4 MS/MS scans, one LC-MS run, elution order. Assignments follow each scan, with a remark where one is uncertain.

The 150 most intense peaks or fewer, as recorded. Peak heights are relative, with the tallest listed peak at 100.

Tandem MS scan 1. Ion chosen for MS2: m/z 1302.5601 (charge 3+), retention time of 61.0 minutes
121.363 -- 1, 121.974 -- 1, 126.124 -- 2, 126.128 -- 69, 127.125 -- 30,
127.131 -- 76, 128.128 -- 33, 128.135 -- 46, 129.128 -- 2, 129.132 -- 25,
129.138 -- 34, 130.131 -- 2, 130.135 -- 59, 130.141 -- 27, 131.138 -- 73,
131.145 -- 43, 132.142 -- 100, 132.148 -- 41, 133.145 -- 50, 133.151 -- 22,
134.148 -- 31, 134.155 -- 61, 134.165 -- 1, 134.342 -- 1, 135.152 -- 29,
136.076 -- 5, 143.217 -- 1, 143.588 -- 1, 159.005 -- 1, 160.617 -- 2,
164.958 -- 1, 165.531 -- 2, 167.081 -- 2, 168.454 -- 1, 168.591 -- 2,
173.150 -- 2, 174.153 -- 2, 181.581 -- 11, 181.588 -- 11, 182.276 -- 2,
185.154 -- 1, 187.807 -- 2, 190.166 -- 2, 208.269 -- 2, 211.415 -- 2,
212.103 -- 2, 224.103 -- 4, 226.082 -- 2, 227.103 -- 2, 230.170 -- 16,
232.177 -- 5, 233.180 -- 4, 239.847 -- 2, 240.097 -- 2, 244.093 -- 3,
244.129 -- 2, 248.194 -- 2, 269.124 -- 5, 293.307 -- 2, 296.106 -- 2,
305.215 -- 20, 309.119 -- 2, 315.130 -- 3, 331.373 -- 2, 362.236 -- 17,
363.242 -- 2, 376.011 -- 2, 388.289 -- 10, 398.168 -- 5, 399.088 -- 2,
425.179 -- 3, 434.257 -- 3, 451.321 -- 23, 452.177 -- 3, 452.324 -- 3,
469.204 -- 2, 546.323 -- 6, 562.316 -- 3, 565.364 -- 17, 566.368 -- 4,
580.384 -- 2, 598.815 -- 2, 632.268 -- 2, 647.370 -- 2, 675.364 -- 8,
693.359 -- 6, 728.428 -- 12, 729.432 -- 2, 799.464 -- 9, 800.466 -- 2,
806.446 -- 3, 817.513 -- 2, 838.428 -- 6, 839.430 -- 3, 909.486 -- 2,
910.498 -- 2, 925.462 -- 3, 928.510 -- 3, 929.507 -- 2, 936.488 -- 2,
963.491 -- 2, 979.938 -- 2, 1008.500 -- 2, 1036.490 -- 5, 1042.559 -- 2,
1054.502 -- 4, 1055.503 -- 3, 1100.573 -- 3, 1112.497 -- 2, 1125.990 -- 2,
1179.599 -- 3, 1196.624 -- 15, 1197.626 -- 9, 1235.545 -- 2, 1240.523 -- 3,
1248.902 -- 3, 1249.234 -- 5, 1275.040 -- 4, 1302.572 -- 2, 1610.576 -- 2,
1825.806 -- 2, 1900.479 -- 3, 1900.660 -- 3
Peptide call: (+304.21)-GPSEYSEYNRNNM(+15.99)C(+57.02)YENNS(+79.97)PGNEAYNK(+304.21)
Confidence in the match: highly likely
Alternatives: none found
Mods: a TMTpro tag on the N-terminus, oxidation on M13, carbamidomethylation on C14, phosphorylation on S19 and a TMTpro tag on K27
Formula: C148[13C]14H240N41[15N]4O61PS2
Calculated mass: 3904.6591 Da
Share of listed intensity explained: 85%
Observed mass: 3904.658 Da
Stretches of unproven order: P2-S3, Y8-S19, P20-G21
Marked peaks:
tag reporter 126.124
tag reporter 126.128
tag reporter 127.125
tag reporter 127.131
tag reporter 128.128
tag reporter 128.135
tag reporter 129.128
tag reporter 129.132
tag reporter 129.138
tag reporter 130.131
tag reporter 130.135
tag reporter 130.141
tag reporter 131.138
tag reporter 131.145
tag reporter 132.142
tag reporter 132.148
tag reporter 133.145
tag reporter 133.151
tag reporter 134.148
tag reporter 134.155
tag reporter 135.152
immonium Y 136.076
internal-EN-H2O 226.082
internal-EN 244.093
internal-PGN 269.124
whole tag 305.215
internal-NEA 315.130
b1 362.236
b1 isotope 363.242
internal-PGNE 398.168
y1 451.321
y1 isotope 452.324
internal-PGNEA 469.204
b3 546.323
y2 565.364
y2 isotope 566.368
y8++ 598.815
internal-PGNEAY 632.268
a4 647.370
b4 675.364
y3 728.428
y3 isotope 729.432
y4 799.464
y4 isotope 800.466
b5 838.428
b5 isotope 839.430
y5-H2O 910.498
b6 925.462
y5 928.510
y5 isotope 929.507
b7-H2O 1036.490
y6 1042.559
b7 1054.502
b7 isotope 1055.503
y8-NH3 1179.599
y8 1196.624
y8 isotope 1197.626

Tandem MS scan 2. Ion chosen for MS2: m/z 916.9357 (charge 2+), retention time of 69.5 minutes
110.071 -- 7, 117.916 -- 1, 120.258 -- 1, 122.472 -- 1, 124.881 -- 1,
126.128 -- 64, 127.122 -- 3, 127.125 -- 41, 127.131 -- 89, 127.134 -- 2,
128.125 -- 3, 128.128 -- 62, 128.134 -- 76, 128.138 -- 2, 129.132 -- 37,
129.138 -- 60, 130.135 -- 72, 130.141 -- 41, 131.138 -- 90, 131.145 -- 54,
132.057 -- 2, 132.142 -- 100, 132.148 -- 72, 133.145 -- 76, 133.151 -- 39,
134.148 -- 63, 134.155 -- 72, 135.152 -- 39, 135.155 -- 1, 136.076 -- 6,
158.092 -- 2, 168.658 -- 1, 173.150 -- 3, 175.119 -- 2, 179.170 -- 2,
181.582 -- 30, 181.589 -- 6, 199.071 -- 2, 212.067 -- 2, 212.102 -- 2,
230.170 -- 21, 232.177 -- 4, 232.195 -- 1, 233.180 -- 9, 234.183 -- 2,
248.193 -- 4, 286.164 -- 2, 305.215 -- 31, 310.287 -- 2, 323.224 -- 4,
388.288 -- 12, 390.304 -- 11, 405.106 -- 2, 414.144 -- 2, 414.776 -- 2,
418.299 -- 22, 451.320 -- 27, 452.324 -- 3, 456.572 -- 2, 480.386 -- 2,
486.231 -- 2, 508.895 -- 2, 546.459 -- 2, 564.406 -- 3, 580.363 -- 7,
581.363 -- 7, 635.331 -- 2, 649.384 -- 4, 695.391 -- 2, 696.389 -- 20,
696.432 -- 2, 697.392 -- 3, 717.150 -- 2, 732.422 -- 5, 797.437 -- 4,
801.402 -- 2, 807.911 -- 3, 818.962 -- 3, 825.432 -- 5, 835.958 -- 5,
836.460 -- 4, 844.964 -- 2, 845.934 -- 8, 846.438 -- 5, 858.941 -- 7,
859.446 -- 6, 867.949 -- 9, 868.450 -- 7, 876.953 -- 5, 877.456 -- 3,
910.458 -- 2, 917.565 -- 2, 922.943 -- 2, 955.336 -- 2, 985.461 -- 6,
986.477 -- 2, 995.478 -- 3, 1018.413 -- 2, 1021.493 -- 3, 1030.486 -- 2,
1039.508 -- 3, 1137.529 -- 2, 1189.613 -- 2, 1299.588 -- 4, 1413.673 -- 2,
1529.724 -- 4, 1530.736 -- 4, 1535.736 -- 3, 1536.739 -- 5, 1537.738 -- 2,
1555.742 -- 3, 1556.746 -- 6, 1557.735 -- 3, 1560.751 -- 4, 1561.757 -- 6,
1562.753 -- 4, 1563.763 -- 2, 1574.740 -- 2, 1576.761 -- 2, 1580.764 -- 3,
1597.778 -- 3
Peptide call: (+304.21)-LYDEC(+57.02)TS(+79.97)EK(+304.21)
Confidence in the match: highly likely
Alternatives: none found
Mods: a TMTpro tag on the N-terminus, carbamidomethylation on C5, phosphorylation on S7 and a TMTpro tag on K9
Formula: C63[13C]14H124N13[15N]4O29PS
Calculated mass: 1831.8560 Da
Share of listed intensity explained: 82%
Observed mass: 1831.857 Da
Stretches of unproven order: T6-S7
Marked peaks:
tag reporter 126.128
tag reporter 127.122
tag reporter 127.125
tag reporter 127.131
tag reporter 127.134
tag reporter 128.125
tag reporter 128.128
tag reporter 128.134
tag reporter 128.138
tag reporter 129.132
tag reporter 129.138
tag reporter 130.135
tag reporter 130.141
tag reporter 131.138
tag reporter 131.145
tag reporter 132.142
tag reporter 132.148
tag reporter 133.145
tag reporter 133.151
tag reporter 134.148
tag reporter 134.155
tag reporter 135.152
tag reporter 135.155
immonium Y 136.076
whole tag 305.215
a1 390.304
internal-DEC(+57.02) 405.106
b1 418.299
y1 451.320
y1 isotope 452.324
y2 580.363
b2 581.363
y3-H3PO4 649.384
b3 696.389
b3 isotope 697.392
a4 797.437
b4 825.432
prec-H3PO4++ 867.949
prec-H3PO4++ isotope 868.450
y5-H3PO4 910.458
b5 985.461
y6-H3PO4 1039.508

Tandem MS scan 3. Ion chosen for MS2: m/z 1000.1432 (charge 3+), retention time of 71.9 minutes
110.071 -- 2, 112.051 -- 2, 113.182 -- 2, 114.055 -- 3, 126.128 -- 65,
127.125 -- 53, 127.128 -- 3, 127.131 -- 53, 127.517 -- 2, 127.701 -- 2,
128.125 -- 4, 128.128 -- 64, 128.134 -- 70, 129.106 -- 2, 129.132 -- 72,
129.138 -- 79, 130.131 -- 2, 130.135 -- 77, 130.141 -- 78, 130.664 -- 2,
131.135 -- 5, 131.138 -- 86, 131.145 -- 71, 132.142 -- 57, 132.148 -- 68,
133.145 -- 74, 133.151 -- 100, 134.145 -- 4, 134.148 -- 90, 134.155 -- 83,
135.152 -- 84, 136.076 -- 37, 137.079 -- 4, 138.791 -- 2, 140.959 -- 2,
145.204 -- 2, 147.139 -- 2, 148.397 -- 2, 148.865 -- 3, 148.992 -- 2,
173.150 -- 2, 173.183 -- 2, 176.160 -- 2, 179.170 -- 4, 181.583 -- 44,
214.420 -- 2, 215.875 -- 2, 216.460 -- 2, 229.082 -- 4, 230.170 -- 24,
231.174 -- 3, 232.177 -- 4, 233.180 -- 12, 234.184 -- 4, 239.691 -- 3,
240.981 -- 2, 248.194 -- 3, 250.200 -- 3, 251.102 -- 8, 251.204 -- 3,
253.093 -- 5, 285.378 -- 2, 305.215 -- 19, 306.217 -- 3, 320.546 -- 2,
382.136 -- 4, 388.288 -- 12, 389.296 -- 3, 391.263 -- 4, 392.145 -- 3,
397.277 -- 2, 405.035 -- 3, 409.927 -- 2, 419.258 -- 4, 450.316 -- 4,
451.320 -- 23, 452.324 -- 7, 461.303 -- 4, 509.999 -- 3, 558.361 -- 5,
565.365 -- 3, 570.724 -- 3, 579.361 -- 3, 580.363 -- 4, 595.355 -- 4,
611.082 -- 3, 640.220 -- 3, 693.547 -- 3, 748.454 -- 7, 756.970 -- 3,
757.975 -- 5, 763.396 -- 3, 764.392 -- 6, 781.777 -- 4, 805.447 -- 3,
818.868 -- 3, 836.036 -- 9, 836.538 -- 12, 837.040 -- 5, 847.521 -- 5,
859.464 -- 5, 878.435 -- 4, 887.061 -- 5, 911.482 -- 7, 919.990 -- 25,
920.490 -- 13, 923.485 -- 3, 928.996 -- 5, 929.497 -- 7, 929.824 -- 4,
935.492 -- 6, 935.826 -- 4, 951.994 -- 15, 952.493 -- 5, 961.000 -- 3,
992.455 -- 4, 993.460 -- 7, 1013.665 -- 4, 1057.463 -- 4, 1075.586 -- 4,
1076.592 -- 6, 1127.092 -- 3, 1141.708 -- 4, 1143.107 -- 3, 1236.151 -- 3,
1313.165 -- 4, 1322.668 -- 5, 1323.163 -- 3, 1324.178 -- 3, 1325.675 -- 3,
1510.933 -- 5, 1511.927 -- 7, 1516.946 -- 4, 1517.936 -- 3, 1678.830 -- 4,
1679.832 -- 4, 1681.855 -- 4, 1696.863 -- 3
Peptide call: (+42.01)-ADYS(+79.97)S(+79.97)NEEETPK(+304.21)EEK(+304.21)K(+304.21)
Confidence in the match: less likely
Alternatives: (+42.01)-ADYS(+79.97)SNEEET(+79.97)PK(+304.21)EEK(+304.21)K(+304.21) (less likely); (+42.01)-ADYSS(+79.97)NEEET(+79.97)PK(+304.21)EEK(+304.21)K(+304.21) (less likely)
Observed mass: 2997.408 Da
Marked peaks (top candidate):
b1 114.055
tag reporter 126.128
tag reporter 127.125
tag reporter 127.128
tag reporter 127.131
tag reporter 128.125
tag reporter 128.128
tag reporter 128.134
tag reporter 129.132
tag reporter 129.138
tag reporter 130.131
tag reporter 130.135
tag reporter 130.141
tag reporter 131.135
tag reporter 131.138
tag reporter 131.145
tag reporter 132.142
tag reporter 132.148
tag reporter 133.145
tag reporter 133.151
tag reporter 134.145
tag reporter 134.148
tag reporter 134.155
tag reporter 135.152
immonium Y 136.076
immonium Y isotope 137.079
b2 229.082
whole tag 305.215
whole tag isotope 306.217
b3 392.145
y1 451.320
y1 isotope 452.324
y6++ 836.036
y6++ isotope 836.538
y6++ 2nd isotope 837.040
y4 1141.708

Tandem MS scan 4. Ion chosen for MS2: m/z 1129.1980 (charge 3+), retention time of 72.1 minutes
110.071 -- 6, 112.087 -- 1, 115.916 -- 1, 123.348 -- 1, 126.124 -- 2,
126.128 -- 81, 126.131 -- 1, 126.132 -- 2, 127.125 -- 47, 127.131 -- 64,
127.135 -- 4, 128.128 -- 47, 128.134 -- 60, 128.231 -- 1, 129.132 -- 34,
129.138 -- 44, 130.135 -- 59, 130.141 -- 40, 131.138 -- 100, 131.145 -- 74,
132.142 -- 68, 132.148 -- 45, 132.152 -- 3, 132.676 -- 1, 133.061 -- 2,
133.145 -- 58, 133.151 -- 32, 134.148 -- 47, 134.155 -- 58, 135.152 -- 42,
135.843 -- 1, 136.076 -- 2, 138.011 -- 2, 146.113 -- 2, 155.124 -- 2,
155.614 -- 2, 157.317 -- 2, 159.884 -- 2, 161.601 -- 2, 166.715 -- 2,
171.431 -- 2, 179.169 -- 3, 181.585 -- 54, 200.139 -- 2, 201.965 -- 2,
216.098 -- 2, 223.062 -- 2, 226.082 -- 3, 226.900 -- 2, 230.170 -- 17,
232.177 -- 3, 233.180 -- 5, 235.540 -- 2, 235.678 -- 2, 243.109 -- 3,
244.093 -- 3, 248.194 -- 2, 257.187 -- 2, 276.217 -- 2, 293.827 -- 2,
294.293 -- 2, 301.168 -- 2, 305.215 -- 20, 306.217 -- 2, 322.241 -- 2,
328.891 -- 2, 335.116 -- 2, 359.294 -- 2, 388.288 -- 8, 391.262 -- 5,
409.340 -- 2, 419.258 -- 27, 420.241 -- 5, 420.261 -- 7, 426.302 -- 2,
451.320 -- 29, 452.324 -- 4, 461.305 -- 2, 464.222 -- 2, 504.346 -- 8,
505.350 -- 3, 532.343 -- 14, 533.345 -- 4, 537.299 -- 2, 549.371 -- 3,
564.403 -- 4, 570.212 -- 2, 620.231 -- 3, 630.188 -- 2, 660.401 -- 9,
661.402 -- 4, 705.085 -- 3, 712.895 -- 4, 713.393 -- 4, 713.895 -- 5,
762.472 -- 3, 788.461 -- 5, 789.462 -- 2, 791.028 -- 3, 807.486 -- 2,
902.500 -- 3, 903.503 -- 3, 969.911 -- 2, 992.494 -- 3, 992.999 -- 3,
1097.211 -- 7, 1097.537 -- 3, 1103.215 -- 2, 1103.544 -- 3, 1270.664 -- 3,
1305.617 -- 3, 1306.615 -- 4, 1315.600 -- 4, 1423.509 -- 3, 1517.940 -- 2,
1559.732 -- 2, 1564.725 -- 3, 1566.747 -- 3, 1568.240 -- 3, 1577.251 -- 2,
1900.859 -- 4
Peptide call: (+304.21)-NIQQNQC(+57.02)DQWEDNRYTQES(+79.97)IK(+304.21)
Confidence in the match: highly likely
Alternatives: (+304.21)-NIQQNQC(+57.02)DQWEDNRYT(+79.97)QESIK(+304.21) (less likely)
Mods: a TMTpro tag on the N-terminus, carbamidomethylation on C7, phosphorylation on S19 and a TMTpro tag on K21
Formula: C127[13C]14H220N37[15N]4O51PS
Calculated mass: 3384.5691 Da
Share of listed intensity explained: 82%
Observed mass: 3384.572 Da
Stretches of unproven order: Q6-D8, Q9-S19
Marked peaks (top candidate):
immonium R-NH3 112.087
tag reporter 126.124
tag reporter 126.128
tag reporter 126.131
tag reporter 126.132
tag reporter 127.125
tag reporter 127.131
tag reporter 127.135
tag reporter 128.128
tag reporter 128.134
tag reporter 129.132
tag reporter 129.138
tag reporter 130.135
tag reporter 130.141
tag reporter 131.138
tag reporter 131.145
tag reporter 132.142
tag reporter 132.148
tag reporter 132.152
tag reporter 133.145
tag reporter 133.151
tag reporter 134.148
tag reporter 134.155
tag reporter 135.152
immonium Y 136.076
whole tag 305.215
whole tag isotope 306.217
a1 391.262
b1 419.258
b1 isotope 420.261
y1 451.320
y1 isotope 452.324
a2 504.346
a2 isotope 505.350
b2 532.343
b2 isotope 533.345
y2 564.403
b3 660.401
b3 isotope 661.402
y9-H3PO4++ 712.895
y3-H2O 713.393
y4-H3PO4 762.472
b4 788.461
b4 isotope 789.462
b5 902.500
b8 1305.617
b8 isotope 1306.615

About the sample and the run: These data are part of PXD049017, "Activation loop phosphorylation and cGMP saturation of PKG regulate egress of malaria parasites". Biological source: Plasmodium falciparum 3D7. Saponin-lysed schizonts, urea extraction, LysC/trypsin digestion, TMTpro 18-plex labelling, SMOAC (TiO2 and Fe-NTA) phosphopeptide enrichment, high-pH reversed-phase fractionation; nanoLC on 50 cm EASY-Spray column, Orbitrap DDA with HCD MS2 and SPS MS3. Recorded for this sample: strain: 3D7; material: schizonts; treatment: compound 2 for 2 h then washout for 15 min; extract: phosphopeptides (SMOAC TiO2 and Fe-NTA), high pH reversed-phase fraction; tmt mix: PKG-GFP control, pkg T695A and pkg T695E lines (rapamycin treated), 3 biological x 2 technical replicates; fraction: 4. Protease: trypsin. For these measurements the instrument was Orbitrap Eclipse and fragmentation was done by HCD.